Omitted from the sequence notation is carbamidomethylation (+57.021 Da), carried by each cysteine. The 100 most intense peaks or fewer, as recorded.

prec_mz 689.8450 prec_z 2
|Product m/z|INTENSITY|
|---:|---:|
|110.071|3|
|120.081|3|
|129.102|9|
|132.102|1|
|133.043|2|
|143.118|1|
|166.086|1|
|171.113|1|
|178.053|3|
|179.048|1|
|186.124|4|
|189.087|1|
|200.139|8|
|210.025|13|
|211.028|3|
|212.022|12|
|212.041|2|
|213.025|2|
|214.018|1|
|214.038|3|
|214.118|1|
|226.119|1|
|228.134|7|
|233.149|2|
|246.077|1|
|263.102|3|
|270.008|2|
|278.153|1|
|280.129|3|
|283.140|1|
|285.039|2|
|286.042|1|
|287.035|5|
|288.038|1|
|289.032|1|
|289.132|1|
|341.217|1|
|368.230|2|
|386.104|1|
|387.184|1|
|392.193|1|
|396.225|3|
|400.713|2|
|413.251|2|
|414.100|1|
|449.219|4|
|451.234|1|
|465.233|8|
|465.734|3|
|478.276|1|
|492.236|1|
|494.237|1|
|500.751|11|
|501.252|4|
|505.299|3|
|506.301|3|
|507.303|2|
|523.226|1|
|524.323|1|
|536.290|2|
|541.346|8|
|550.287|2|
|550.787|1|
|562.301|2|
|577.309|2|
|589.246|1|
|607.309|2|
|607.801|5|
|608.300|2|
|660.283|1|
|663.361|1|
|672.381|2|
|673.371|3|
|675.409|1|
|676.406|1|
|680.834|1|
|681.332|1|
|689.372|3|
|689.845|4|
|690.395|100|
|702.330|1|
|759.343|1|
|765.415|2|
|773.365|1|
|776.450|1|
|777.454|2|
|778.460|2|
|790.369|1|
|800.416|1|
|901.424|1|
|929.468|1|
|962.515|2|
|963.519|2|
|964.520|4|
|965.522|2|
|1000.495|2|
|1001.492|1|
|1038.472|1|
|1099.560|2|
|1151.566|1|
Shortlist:
1. NIIHGQHEAVNF: 0.99
Elemental formula: C61H91N19O18; Calculated mass: 1377.6789 Da; Precursor mass error: -2.5 ppm; Bond coverage: 9 of 11; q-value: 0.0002; Neutral mass: 1377.675 Da; Residues the ladder does not order: N1-I2, G5-Q6
Matched peaks: 110.071 = immonium H; 120.081 = immonium F; 166.086 = y_1; 200.139 = a_2; 228.134 = b_2; 263.102 = y_2-NH3; 280.129 = y_2; 341.217 = b_3; 392.193 = b_7-NH3++; 400.713 = b_7++; 465.233 = b_8++; 465.734 = b_8++ M+1; 478.276 = b_4; 492.236 = b_9-NH3++; 500.751 = b_9++; 501.252 = b_9++ M+1; 550.287 = b_10++; 550.787 = b_10++ M+1; 607.309 = b_11++; 663.361 = b_6; 680.834 = precursor-H2O++; 681.332 = precursor-NH3++; 689.845 = precursor++; 800.416 = b_7; 901.424 = y_8; 929.468 = b_8; 1000.495 = b_9; 1001.492 = b_9 M+1; 1038.472 = y_9; 1099.560 = b_10; 1151.566 = y_10

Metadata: Source organism: Homo sapiens. Recorded for this sample: material: prefrontal cortex, sarkosyl-insoluble filament extract; clinical group: FTLD-TDP type C; extract: sarkosyl-insoluble, chymotrypsin digest; fraction: 2. Proteins were digested with chymotrypsin. The fragmentation method was HCD, and the measurements were made on Q Exactive Plus.